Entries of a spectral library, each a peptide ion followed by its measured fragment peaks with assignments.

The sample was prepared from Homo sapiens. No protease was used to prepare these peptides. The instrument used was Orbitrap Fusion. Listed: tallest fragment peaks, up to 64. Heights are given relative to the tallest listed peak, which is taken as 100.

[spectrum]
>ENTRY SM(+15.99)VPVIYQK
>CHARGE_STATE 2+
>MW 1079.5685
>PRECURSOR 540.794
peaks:
102.055: 2
110.071: 2
120.081: 2
129.102: 8 "y1-H2O"
136.039: 14
136.076: 8 "imm Y"
143.081: 9
147.113: 6 "y1"
154.050: 41
166.053: 2
169.134: 10 "int VP-CO"
171.077: 10 "b2-CH4SO"
173.437: 3
173.446: 11
189.087: 2
197.129: 21 "int VP"
198.664: 2
200.038: 12
203.103: 2
213.087: 2
218.048: 12
219.116: 3
231.098: 6
235.075: 85 "b2"
240.135: 3
242.150: 4
243.000: 2
257.161: 5 "y2-H2O"
258.145: 11 "y2-NH3"
270.145: 5 "b3-CH4SO"
275.103: 3
275.172: 8 "y2"
277.156: 3 "int IY"
292.130: 11 "int YQ"
296.199: 5 "int VPV"
310.213: 26 "int PVI"
315.615: 2
315.647: 3
315.675: 2
315.699: 3
315.718: 2
334.145: 9 "b3"
374.225: 3 "y6(2+)"
405.214: 3 "int IYQ"
409.281: 5 "int VPVI"
419.100: 2
420.226: 3 "y3-H2O"
420.269: 4
420.303: 3
432.910: 2
438.236: 36 "y3"
445.280: 3
454.820: 2
454.857: 2
473.278: 9 "int PVIY"
551.321: 26 "y4"
601.337: 11 "int PVIYQ"
650.388: 5 "y5"
672.285: 3
689.364: 4
730.412: 3 "y6-NH3"
747.443: 100 "y6"
846.509: 37 "y7"
876.958: 4
Confidence in the match: 99%